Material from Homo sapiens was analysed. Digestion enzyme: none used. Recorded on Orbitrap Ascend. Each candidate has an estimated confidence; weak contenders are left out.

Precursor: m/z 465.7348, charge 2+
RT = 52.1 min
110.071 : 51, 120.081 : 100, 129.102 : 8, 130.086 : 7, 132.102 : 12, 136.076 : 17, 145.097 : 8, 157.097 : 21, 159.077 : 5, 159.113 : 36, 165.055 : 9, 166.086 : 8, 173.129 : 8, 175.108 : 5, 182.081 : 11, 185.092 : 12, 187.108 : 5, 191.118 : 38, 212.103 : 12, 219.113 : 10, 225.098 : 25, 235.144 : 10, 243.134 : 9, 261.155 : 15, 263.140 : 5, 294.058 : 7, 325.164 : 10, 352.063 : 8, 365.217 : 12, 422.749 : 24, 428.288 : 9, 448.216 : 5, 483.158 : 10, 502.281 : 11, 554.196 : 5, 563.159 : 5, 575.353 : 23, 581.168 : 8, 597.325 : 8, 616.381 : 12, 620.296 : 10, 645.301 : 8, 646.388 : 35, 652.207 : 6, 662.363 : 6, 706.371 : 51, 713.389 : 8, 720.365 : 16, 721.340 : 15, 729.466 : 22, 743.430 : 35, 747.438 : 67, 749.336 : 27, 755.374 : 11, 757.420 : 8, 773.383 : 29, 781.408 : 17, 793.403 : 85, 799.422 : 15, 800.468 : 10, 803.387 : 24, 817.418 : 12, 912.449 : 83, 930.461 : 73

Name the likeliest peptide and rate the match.
HSGFPVRM (0.95)

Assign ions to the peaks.
y4 at 502.281 | y6 at 706.371 | y7 at 793.403 | b2 at 225.098 | b7 at 781.408 | y4-NH3 2+ at 243.134 | precursor at 930.461 | imm(H) at 110.071 | imm(F) at 120.081

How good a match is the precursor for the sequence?
The calculated m/z is 465.7344, so the error is +1.0 ppm.

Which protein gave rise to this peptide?
Homeodomain-interacting protein kinase 1 (HIPK1, Q86Z02), residues 669 to 676.